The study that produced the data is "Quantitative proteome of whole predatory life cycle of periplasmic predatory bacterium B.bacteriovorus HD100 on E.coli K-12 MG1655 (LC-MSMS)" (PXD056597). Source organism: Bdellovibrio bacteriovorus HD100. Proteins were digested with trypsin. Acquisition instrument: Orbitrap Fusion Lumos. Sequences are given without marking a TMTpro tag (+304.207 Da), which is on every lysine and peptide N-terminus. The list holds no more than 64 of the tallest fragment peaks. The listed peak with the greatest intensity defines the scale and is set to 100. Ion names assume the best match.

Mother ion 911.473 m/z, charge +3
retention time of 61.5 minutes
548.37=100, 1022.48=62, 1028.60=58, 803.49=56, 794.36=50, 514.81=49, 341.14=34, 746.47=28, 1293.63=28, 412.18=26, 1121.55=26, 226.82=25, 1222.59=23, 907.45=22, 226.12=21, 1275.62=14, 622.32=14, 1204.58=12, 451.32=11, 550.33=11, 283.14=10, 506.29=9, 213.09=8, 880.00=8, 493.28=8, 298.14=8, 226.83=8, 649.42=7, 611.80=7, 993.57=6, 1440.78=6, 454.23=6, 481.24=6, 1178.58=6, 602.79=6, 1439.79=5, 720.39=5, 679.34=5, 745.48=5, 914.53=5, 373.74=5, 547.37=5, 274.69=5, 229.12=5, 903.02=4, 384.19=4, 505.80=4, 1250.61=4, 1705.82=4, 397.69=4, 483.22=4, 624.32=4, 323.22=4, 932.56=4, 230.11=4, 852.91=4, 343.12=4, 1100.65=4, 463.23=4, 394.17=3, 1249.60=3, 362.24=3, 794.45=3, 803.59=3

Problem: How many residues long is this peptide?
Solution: 21 residues long.

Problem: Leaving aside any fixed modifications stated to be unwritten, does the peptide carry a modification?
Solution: No reportable modification.

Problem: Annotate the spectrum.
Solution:
mz,ion
213.09,internal PD
226.12,internal PQ
229.12,internal DI
274.69,y2^2
283.14,internal PQG
341.14,internal PDQ
362.24,b1
373.74,y4^2
384.19,internal QGPT
412.18,internal APDQ
451.32,y1
481.24,internal PQGPT
493.28,b2
505.80,y7-H2O^2
506.29,y7-NH3^2
514.81,y7^2
548.37,y2
550.33,y8^2
622.32,b3
649.42,y3
679.34,b4
720.39,y11^2
746.47,y4
794.36,b5
803.49,y5
907.45,b6
914.53,y6-NH3
1022.48,b7
1028.60,y7
1121.55,b8
1204.58,b9-H2O
1222.59,b9
1275.62,b10-H2O
1293.63,b10
1439.79,y11
1440.78,y11 13C

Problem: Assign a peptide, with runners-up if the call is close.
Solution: GMEGDIDVTAPDQAPQGPTPK
Chance of being right: 0.99

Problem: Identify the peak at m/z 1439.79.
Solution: That's y11 at m/z 1439.79, in other words the last 11 residues (PDQAPQGPTPK), charge 1+.

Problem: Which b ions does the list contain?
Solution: b1, b2, b3, b4, b5, b6, b7, b8, b9 and b10.

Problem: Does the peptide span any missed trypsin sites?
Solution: There are none.